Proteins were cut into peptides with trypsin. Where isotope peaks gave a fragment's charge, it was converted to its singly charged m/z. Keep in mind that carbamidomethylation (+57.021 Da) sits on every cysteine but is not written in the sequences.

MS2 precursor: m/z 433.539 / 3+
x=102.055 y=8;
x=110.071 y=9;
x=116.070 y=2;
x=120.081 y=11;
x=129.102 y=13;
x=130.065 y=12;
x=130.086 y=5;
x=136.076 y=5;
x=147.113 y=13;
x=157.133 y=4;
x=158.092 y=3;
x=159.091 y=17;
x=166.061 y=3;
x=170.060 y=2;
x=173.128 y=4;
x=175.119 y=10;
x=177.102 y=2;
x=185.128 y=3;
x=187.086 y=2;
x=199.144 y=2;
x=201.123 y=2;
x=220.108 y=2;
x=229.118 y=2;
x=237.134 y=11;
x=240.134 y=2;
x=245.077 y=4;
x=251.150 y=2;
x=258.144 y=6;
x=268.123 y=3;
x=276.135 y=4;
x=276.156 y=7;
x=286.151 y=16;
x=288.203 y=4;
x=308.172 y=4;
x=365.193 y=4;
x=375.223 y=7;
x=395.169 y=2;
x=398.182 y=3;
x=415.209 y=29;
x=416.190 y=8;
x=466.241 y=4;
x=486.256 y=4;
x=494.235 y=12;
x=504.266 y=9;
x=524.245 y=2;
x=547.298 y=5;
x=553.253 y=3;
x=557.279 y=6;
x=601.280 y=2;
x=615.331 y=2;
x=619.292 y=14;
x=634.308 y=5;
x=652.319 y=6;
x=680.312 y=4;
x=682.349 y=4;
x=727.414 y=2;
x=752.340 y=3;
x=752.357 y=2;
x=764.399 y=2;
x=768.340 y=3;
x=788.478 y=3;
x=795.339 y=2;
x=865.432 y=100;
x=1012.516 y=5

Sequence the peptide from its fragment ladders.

Precursor at m/z 433.539 and 3+, hence neutral mass 1297.595 Da.

We read the y series from the C-terminus, starting from water plus a proton (19.018):
y1 147.113: +128.095 = K
y2 276.156: +129.043 = E
y3 375.223: +99.067 = V
y4 504.266: +129.043 = E
y5 619.292: +115.026 = D
Step from the last y ion to MH+: 679.31 = a gap of unknown composition

b series, read from the N-terminus, starting from a proton (1.007):
b2 237.134: +236.127 = perhaps H + V (order unknown)
b3 308.172: +71.038 = A
b4 365.193: +57.021 = G
b5 494.235: +129.042 = E
b6 680.312: +186.077 = W
b7 795.339: +115.027 = D

These steps get as far as (236.127 Da)AGEWDEVEK, leaving the gaps open.

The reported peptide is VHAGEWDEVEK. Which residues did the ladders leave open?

Gap 236.127 -> VH (236.127)
Its calculated mass is 1297.594 Da, and the precursor gives 1297.595.

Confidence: 0.99
Fragment matches:
immonium W	159.091
y5	619.292
y1-H2O	129.102
y1	147.113
b5	494.235
b2	237.134
immonium H	110.071
y4	504.266
immonium E	102.055
y2	276.156
y3	375.223
y2-H2O	258.144
a6	652.319
y1-NH3	130.086
a5	466.241
b6	680.312
b3	308.172
y4-H2O	486.256
b4	365.193
int HAGE	395.169
y5-H2O	601.280
b7	795.339